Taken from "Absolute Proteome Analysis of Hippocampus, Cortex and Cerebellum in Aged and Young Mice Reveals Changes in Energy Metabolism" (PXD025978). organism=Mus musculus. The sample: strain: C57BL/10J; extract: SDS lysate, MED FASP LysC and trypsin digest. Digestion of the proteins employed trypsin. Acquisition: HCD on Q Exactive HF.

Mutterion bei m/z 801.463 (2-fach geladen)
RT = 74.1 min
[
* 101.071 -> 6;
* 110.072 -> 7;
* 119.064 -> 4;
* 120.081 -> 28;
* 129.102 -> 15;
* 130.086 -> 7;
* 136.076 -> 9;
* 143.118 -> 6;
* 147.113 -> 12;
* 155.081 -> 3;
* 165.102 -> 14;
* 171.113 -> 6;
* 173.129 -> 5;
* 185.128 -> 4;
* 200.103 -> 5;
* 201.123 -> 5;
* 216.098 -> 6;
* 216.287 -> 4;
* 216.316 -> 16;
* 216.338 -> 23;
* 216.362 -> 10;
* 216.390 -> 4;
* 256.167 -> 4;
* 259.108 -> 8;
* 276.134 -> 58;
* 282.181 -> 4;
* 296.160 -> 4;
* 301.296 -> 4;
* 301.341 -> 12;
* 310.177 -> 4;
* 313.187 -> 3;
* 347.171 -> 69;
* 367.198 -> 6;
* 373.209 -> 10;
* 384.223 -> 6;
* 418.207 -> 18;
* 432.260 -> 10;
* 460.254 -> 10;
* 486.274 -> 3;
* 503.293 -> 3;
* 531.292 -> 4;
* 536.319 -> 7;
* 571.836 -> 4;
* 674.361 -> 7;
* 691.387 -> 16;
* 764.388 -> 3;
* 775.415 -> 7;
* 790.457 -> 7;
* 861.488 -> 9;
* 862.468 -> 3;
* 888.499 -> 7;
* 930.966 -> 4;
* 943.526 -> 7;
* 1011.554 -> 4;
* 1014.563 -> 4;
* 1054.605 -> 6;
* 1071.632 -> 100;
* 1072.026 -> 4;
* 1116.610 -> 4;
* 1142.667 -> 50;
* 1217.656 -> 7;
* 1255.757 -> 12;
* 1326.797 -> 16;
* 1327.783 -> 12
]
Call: FQAIAPLAVPRYQK 99%
Formula: C76H120N20O18
Monoisotopic mass: 1600.9089 Da
Bonds covered: 8 of 13
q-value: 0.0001
Source protein: Membrane-associated phosphatidylinositol transfer protein 1 (Pitpnm1, O35954)
Neutral mass: 1600.911 Da
Order taken from the database: F1-Q2, P6-L7, P10-Q13
Peak assignments:
m/z 101.071: Q immonium
m/z 120.081: F immonium
m/z 129.102: y1-H2O
m/z 130.086: y1-NH3
m/z 136.076: Y immonium
m/z 143.118: int. AV-CO
m/z 147.113: y1
m/z 171.113: int. AV
m/z 185.128: int. AI
m/z 200.103: int. QA
m/z 256.167: int. AIA
m/z 259.108: b2-NH3
m/z 276.134: b2
m/z 282.181: int. IAP
m/z 313.187: int. QAI
m/z 347.171: b3
m/z 384.223: int. QAIA
m/z 432.260: a4
m/z 460.254: b4
m/z 531.292: b5
m/z 536.319: y9++
m/z 571.836: y10++
m/z 674.361: y5-NH3
m/z 691.387: y5
m/z 790.457: y6
m/z 861.488: y7
m/z 1054.605: y9-NH3
m/z 1071.632: y9
m/z 1142.667: y10
m/z 1255.757: y11
m/z 1326.797: y12